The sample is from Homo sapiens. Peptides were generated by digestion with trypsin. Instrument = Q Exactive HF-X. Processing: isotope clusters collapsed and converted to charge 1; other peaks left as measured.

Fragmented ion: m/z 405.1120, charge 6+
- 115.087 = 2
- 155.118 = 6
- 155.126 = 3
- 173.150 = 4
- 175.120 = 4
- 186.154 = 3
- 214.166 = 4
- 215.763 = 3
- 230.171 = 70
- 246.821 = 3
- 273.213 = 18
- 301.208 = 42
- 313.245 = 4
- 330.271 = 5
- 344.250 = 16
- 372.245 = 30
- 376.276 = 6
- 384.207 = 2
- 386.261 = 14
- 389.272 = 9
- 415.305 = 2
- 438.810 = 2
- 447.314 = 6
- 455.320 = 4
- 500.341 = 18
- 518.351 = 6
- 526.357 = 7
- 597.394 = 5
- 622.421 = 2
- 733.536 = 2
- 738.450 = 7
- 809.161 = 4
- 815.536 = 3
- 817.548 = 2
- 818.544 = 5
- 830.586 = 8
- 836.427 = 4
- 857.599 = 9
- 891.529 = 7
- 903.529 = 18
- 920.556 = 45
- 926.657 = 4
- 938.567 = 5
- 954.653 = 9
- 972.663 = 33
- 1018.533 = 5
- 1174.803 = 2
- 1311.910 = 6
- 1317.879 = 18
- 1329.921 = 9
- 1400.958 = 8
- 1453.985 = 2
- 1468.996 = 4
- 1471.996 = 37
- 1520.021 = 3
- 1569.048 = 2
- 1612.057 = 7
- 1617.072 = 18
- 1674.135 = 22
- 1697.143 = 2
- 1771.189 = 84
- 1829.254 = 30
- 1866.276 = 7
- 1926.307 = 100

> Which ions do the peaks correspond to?
y1 (376.276), y2 (447.314), y3 (518.351), y5 (972.663), y6 (1329.921), y7 (1400.958), y8 (1471.996), y9 (1829.254), y10 (1926.307), b3 (500.341), b4 (597.394), b5 (954.653), b8 (1453.985), y4-H2O (857.599), a2 (115.087), a5 (926.657), internal-AK(tmt)P (526.357), intact tag (230.171)

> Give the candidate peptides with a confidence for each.
AAK(tmt)PK(tmt)AAK(tmt)PK(tmt)AAK(tmt)
Confidence in the match: 99%

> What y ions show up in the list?
y1, y2, y3, y5, y6, y7, y8, y9 and y10.

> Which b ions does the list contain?
b3, b4, b5 and b8.